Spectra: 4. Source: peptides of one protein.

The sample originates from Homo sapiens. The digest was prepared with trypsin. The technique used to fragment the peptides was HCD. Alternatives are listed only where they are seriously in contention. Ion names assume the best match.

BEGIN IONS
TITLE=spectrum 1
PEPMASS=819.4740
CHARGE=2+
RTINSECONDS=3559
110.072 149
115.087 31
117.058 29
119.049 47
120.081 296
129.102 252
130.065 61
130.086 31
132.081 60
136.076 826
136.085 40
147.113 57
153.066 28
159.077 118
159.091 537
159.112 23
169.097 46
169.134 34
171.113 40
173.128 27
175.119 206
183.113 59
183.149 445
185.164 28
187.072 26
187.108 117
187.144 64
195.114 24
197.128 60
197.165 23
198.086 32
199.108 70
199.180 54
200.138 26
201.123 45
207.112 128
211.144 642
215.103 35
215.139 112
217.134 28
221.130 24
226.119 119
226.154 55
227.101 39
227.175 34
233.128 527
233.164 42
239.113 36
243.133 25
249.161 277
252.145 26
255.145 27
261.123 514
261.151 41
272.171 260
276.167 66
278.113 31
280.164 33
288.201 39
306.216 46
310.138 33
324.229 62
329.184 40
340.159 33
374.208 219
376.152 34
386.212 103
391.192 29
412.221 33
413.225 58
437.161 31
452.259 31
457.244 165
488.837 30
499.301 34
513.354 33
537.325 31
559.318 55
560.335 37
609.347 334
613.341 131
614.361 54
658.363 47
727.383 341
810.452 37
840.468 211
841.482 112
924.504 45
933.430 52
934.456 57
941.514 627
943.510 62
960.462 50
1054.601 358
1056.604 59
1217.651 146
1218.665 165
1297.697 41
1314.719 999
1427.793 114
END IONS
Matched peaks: [(175.119, "y(1)"), (272.171, "y(2)"), (386.212, "y(3)"), (499.301, "y(4)"), (613.341, "y(5)"), (727.383, "y(6)"), (840.468, "y(7)"), (941.514, "y(8)"), (1054.601, "y(9)"), (1217.651, "y(10)"), (1314.719, "y(11)"), (1427.793, "y(12)"), (211.144, "b(2)"), (324.229, "b(3)"), (255.145, "y(2)-NH3"), (412.221, "y(7)-NH3++"), (924.504, "y(8)-NH3"), (1297.697, "y(11)-NH3"), (306.216, "b(3)-H2O"), (183.149, "a(2)"), (810.452, "p-H2O++"), (187.144, "internal-IT-CO"), (197.128, "internal-IT-H2O"), (215.139, "internal-IT"), (233.128, "internal-PY-CO"), (261.123, "internal-PY"), (329.184, "internal-TIN"), (374.208, "internal-IPY"), (136.076, "imm. Y"), (1218.665, "y(10) isotope")]
Peptide call: LPIPYITINNLNPR (0.99)

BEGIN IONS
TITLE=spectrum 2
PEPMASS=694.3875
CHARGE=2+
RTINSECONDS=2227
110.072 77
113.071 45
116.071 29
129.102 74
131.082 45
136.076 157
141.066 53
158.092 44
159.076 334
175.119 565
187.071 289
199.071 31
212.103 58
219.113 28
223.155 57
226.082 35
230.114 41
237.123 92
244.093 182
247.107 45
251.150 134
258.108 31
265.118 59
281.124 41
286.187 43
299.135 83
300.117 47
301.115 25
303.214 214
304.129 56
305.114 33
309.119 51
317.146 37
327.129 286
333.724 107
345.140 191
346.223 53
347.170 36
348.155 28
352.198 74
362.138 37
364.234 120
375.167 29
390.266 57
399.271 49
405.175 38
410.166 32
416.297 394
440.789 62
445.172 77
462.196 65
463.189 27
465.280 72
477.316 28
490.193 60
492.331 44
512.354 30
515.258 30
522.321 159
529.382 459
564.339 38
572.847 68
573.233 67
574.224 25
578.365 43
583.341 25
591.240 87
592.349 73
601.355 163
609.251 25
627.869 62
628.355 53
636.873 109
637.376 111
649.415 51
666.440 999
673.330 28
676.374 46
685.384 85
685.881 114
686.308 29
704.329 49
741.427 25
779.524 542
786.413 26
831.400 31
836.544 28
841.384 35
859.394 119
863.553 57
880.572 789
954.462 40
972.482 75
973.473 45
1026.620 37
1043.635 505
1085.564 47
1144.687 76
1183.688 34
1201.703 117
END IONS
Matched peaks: [(175.119, "y(1)"), (303.214, "y(2)"), (416.297, "y(3)"), (529.382, "y(4)"), (666.440, "y(5)"), (779.524, "y(6)"), (390.266, "y(6)++"), (880.572, "y(7)"), (440.789, "y(7)++"), (1043.635, "y(8)"), (522.321, "y(8)++"), (1144.687, "y(9)"), (572.847, "y(9)++"), (1201.703, "y(10)"), (601.355, "y(10)++"), (636.873, "y(11)++"), (187.071, "b(2)"), (244.093, "b(3)"), (345.140, "b(4)"), (609.251, "b(6)"), (859.394, "b(8)"), (972.482, "b(9)"), (1085.564, "b(10)"), (158.092, "y(1)-NH3"), (286.187, "y(2)-NH3"), (399.271, "y(3)-NH3"), (512.354, "y(4)-NH3"), (649.415, "y(5)-NH3"), (863.553, "y(7)-NH3"), (1183.688, "y(10)-H2O"), (592.349, "y(10)-H2O++"), (627.869, "y(11)-H2O++"), (628.355, "y(11)-NH3++"), (226.082, "b(3)-H2O"), (327.129, "b(4)-H2O"), (490.193, "b(5)-H2O"), (591.240, "b(6)-H2O"), (704.329, "b(7)-H2O"), (841.384, "b(8)-H2O"), (954.462, "b(9)-H2O"), (159.076, "a(2)"), (317.146, "a(4)"), (831.400, "a(8)"), (685.384, "p-H2O++"), (685.881, "p-NH3++"), (212.103, "internal-AGT-H2O"), (223.155, "internal-LH-CO"), (230.114, "internal-AGT"), (237.123, "internal-TY-CO"), (247.107, "internal-TY-H2O"), (251.150, "internal-LH"), (265.118, "internal-TY"), (352.198, "internal-TLH"), (364.234, "internal-LHI"), (465.280, "internal-TLHI"), (477.316, "internal-LHII"), (492.331, "internal-HIIK"), (515.258, "internal-YTLH"), (110.072, "imm. H"), (136.076, "imm. Y"), (637.376, "y(11)++ isotope")]
Peptide call: DAGTYTLHIIKR (0.99)

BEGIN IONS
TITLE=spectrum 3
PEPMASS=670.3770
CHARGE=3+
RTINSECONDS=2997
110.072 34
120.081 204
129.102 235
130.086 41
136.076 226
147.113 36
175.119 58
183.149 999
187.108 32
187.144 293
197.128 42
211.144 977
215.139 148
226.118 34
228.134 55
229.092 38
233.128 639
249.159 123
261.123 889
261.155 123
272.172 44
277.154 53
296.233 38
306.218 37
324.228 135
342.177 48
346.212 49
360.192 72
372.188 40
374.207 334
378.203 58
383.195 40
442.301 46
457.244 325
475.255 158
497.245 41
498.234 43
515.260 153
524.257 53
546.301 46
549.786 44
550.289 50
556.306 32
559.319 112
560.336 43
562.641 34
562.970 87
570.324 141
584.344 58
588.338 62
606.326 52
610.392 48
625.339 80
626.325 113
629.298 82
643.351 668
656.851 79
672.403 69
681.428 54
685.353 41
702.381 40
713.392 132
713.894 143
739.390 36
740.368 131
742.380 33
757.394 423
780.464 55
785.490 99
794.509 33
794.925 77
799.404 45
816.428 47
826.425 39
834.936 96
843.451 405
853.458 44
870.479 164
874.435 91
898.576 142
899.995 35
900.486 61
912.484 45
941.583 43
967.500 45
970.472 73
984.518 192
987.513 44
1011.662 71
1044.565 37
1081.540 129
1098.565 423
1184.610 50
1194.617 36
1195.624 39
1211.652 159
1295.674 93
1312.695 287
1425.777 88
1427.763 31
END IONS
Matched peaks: [(147.113, "y(1)"), (261.155, "y(2)"), (546.301, "y(4)"), (643.351, "y(5)"), (757.394, "y(6)"), (870.479, "y(7)"), (984.518, "y(8)"), (1098.565, "y(9)"), (549.786, "y(9)++"), (1211.652, "y(10)"), (606.326, "y(10)++"), (1312.695, "y(11)"), (656.851, "y(11)++"), (1425.777, "y(12)"), (713.392, "y(12)++"), (794.925, "y(13)++"), (843.451, "y(14)++"), (562.641, "y(14)+++"), (899.995, "y(15)++"), (211.144, "b(2)"), (324.228, "b(3)"), (584.344, "b(5)"), (129.102, "y(1)-H2O"), (130.086, "y(1)-NH3"), (372.188, "y(3)-H2O"), (625.339, "y(5)-H2O"), (626.325, "y(5)-NH3"), (739.390, "y(6)-H2O"), (740.368, "y(6)-NH3"), (853.458, "y(7)-NH3"), (967.500, "y(8)-NH3"), (1081.540, "y(9)-NH3"), (1194.617, "y(10)-NH3"), (1295.674, "y(11)-NH3"), (834.936, "y(14)-NH3++"), (306.218, "b(3)-H2O"), (780.464, "b(7)-H2O"), (183.149, "a(2)"), (296.233, "a(3)"), (187.144, "internal-IT-CO"), (197.128, "internal-IT-H2O"), (215.139, "internal-IT"), (228.134, "internal-IN"), (229.092, "internal-NN"), (233.128, "internal-PY-CO"), (249.159, "internal-YI-CO"), (261.123, "internal-PY"), (277.154, "internal-YI"), (342.177, "internal-INN"), (360.192, "internal-YIT-H2O"), (374.207, "internal-IPY"), (378.203, "internal-YIT"), (475.255, "internal-PYIT"), (497.245, "internal-NPRE"), (588.338, "internal-PYITI"), (702.381, "internal-PYITIN"), (136.076, "imm. Y"), (550.289, "y(9)++ isotope"), (713.894, "y(12)++ isotope"), (1195.624, "y(10)-NH3 isotope")]
Peptide call: LPIPYITINNLNPRENK (0.99)

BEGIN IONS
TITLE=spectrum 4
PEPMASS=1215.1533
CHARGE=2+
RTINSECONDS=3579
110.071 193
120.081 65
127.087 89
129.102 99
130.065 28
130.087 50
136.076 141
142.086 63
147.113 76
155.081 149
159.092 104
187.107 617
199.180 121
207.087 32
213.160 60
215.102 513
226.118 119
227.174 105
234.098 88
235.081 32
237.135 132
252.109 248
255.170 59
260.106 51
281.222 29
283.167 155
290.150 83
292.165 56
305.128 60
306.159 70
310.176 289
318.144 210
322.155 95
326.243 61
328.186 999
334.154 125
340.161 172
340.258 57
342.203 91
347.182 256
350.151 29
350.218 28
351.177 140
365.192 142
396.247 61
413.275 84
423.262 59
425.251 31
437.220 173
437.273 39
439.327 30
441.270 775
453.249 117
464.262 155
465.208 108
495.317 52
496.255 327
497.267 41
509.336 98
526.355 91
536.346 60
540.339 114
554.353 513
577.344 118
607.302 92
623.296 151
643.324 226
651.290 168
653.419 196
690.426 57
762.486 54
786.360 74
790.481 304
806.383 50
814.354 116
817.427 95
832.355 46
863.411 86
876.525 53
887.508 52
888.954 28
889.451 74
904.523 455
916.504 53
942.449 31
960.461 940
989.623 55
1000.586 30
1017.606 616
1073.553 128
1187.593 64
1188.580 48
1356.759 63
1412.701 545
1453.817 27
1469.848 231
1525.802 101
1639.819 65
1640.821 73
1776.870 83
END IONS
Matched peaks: [(147.113, "y(1)"), (310.176, "y(2)"), (496.255, "y(3)"), (643.324, "y(4)"), (806.383, "y(5)"), (863.411, "y(6)"), (960.461, "y(7)"), (1073.553, "y(8)"), (1187.593, "y(9)"), (1412.701, "y(11)"), (1639.819, "y(13)"), (1776.870, "y(14)"), (888.954, "y(14)++"), (215.102, "b(2)"), (328.186, "b(3)"), (441.270, "b(4)"), (554.353, "b(5)"), (653.419, "b(6)"), (790.481, "b(7)"), (904.523, "b(8)"), (1017.606, "b(9)"), (1356.759, "b(12)"), (1469.848, "b(13)"), (129.102, "y(1)-H2O"), (130.087, "y(1)-NH3"), (292.165, "y(2)-H2O"), (423.262, "b(4)-H2O"), (536.346, "b(5)-H2O"), (887.508, "b(8)-NH3"), (1000.586, "b(9)-NH3"), (187.107, "a(2)"), (413.275, "a(4)"), (526.355, "a(5)"), (762.486, "a(7)"), (876.525, "a(8)"), (127.087, "internal-PG-CO"), (155.081, "internal-PG"), (199.180, "internal-LL-CO"), (213.160, "internal-VL"), (226.118, "internal-PQ"), (227.174, "internal-LL"), (237.135, "internal-VH"), (252.109, "internal-HN"), (306.159, "internal-FW-CO"), (318.144, "internal-PGY"), (322.155, "internal-WY-CO"), (326.243, "internal-VLL"), (334.154, "internal-FW"), (340.161, "internal-PQN"), (340.258, "internal-LLL"), (350.151, "internal-WY"), (350.218, "internal-LVH"), (351.177, "internal-VHN"), (365.192, "internal-HNL"), (439.327, "internal-VLLL"), (464.262, "internal-LVHN"), (651.290, "internal-PGYFW"), (814.354, "internal-PGYFWY"), (110.071, "imm. H"), (120.081, "imm. F"), (136.076, "imm. Y"), (159.092, "imm. W"), (1640.821, "y(13) isotope")]
Peptide call: DVLLLVHNLPQNLPGYFWYK (0.99)

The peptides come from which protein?
Pregnancy-specific beta-1-glycoprotein 9 (PSG9, Q00887).

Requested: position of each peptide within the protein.
DVLLLVHNLPQNLPGYFWYK (50-69), DAGTYTLHIIKR (116-127), LPIPYITINNLNPR (239-252), LPIPYITINNLNPRENK (239-255).

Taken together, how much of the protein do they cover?
They cover 12% of the protein, 49 of its 426 residues.